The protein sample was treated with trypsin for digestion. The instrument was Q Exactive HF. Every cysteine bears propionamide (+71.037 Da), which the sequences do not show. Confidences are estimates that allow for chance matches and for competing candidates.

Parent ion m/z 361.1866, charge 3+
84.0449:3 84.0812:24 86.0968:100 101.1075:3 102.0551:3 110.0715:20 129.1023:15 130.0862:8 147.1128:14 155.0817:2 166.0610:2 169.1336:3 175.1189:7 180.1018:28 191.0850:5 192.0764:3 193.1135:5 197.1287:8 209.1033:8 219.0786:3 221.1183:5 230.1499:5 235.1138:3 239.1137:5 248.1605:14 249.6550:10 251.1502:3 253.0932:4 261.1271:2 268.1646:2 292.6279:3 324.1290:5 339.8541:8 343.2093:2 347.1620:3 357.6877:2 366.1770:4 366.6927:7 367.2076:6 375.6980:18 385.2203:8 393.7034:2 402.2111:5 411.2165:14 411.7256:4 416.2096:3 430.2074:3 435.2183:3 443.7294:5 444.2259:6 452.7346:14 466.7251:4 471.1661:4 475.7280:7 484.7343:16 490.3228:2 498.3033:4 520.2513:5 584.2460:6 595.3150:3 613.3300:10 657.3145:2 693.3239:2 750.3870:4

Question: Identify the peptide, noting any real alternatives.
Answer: LM[Oxidation]AHDIHTK
Match confidence: firm

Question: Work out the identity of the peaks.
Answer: 84.0812 is Imm-K-NH3, 86.0968 is Imm-L/I, 101.1075 is Imm-K, 110.0715 is Imm-H, 129.1023 is y1-H2O, 130.0862 is y1-NH3, 147.1128 is y1, 191.0850 is int M[Oxidation]A-CO, 193.1135 is y3^2, 197.1287 is b2-CH4SO, 209.1033 is int AH, 219.0786 is int M[Oxidation]A, 230.1499 is y2-H2O, 235.1138 is b4^2, 239.1137 is int HT, 248.1605 is y2, 249.6550 is y4^2, 251.1502 is int IH, 253.0932 is int HD, 261.1271 is b2, 268.1646 is b3-CH4SO, 292.6279 is b5^2, 324.1290 is int AHD, 339.8541 is precursor-CH4SO^3, 366.1770 is int HDI, 366.6927 is y6-H2O^2, 367.2076 is y3-H2O, 375.6980 is y6^2, 385.2203 is y3, 402.2111 is y7-H2O^2, 411.2165 is y7^2, 452.7346 is y8-CH4SO^2, 471.1661 is int M[Oxidation]AHD, 475.7280 is y8-H2O^2, 484.7343 is y8^2, 498.3033 is y4, 520.2513 is b5-CH4SO, 584.2460 is b5, 595.3150 is y5-H2O, 613.3300 is y5, 750.3870 is y6